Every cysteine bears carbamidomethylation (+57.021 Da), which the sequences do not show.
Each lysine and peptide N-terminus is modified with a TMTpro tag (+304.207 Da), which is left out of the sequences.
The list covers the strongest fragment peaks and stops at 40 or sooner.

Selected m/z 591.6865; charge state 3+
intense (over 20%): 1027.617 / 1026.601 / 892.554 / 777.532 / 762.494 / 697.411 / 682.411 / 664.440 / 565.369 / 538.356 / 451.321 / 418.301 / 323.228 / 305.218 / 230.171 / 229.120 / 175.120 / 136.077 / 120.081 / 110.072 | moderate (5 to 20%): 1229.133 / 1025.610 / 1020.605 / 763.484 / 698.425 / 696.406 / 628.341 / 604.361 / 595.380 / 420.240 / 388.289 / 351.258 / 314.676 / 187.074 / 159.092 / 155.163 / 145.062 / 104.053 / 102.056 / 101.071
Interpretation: LFVLDAGASGSK
How sure: 99%
Calculated monoisotopic mass: 1772.0329 Da; Error: +2.7 ppm; Bond coverage: 10 of 11; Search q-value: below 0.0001; Source protein: Death-associated protein kinase 1 (Dapk1, Q80YE7); Position in protein: 928-939; Taxon: Mus musculus; Observed mass: 1772.038 Da
Peak annotations: imm F 120.081, int(SG) 145.062, int(DA) 187.074, int(LD) 229.120, whole tag 305.218, b1 418.301, y1 451.321, y2 538.356, b2 565.369, y3 595.380, b3 664.440, y4 682.411, b4 777.532, b5 892.554, b7 1020.605

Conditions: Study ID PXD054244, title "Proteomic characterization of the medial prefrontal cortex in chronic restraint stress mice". Source organism: Mus musculus. Recorded for this sample: material: medial prefrontal cortex. Protein digestion was performed with trypsin. Acquisition instrument: Orbitrap Fusion Lumos.